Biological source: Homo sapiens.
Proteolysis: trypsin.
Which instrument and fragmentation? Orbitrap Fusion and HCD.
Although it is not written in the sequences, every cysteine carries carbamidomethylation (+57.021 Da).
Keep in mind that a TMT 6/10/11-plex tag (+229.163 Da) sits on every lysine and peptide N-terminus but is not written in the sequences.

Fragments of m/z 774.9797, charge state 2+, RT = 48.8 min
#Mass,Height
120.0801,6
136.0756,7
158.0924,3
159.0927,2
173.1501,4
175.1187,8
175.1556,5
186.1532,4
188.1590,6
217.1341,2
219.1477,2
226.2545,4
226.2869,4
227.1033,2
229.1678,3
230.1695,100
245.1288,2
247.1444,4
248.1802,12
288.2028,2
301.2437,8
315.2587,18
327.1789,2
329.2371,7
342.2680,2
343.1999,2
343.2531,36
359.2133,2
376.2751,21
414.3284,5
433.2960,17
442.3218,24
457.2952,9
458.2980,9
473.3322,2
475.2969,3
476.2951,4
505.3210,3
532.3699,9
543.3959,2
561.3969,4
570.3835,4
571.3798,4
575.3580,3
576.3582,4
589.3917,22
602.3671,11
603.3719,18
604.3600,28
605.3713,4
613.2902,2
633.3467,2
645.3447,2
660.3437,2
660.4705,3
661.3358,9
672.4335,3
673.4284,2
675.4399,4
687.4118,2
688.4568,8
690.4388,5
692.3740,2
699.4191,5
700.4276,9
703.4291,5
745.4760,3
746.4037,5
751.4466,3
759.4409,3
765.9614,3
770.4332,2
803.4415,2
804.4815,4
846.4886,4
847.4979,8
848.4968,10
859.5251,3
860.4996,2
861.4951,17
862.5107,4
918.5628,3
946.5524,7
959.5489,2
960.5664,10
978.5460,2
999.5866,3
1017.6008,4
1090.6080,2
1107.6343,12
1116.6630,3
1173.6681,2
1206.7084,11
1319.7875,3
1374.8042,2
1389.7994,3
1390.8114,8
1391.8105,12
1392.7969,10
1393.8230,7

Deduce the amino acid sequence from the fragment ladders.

A precursor at m/z 774.9797 with charge 2+ means a neutral mass of 1547.945 Da.

The y ladder begins at 19.018 (water plus a proton) and is read from the C-terminus:
y1 376.2751: +357.2573 = K(+229.16)
y2 433.2960: +57.0209 = G
y3 532.3699: +99.0739 = V
y5 690.4388: +158.0689 = perhaps A + S, or G + T (order unknown)
y6 804.4815: +114.0427 = N
y7 861.4951: +57.0136 = G
y8 960.5664: +99.0713 = V
y9 1107.6343: +147.0679 = F
y10 1206.7084: +99.0741 = V
What is left from the last y ion to MH+: 342.24 = L/I with the terminal +229.16

b ladder, read from the N-terminal end, beginning with a proton (1.007):
b1 343.2531: +342.2458 = L/I with the terminal +229.16
b2 442.3218: +99.0687 = V
b3 589.3917: +147.0699 = F
b4 688.4568: +99.0651 = V
b5 745.4760: +57.0192 = G
b6 859.5251: +114.0491 = N
b7 946.5524: +87.0273 = S
b8 1017.6008: +71.0484 = A
b9 1116.6630: +99.0622 = V
b10 1173.6681: +57.0051 = G
MH+ minus water minus the last b ion: 357.27 = K(+229.16)

So the match is IVFVGNSAVGK, and its mass works out to 1547.944 Da. The masses do not tell L from I, so that choice is not read from the ladders.

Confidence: 99%
Annotated peaks: {"376.28": "y1+", "433.30": "y2+", "532.37": "y3+", "690.44": "y5+", "804.48": "y6+", "861.50": "y7+", "960.57": "y8+", "1107.63": "y9+", "1206.71": "y10+", "343.25": "b1+", "442.32": "b2+", "589.39": "b3+", "688.46": "b4+", "745.48": "b5+", "859.53": "b6+", "946.55": "b7+", "1017.60": "b8+", "1116.66": "b9+", "1173.67": "b10+", "672.43": "y5-H2O+", "1090.61": "y9-NH3+", "571.38": "b3-H2O+", "999.59": "b8-H2O+", "315.26": "a1+", "414.33": "a2+", "561.40": "a3+", "918.56": "a7+", "765.96": "precursor-H2O++", "120.08": "immonium F", "230.17": "tag ion"}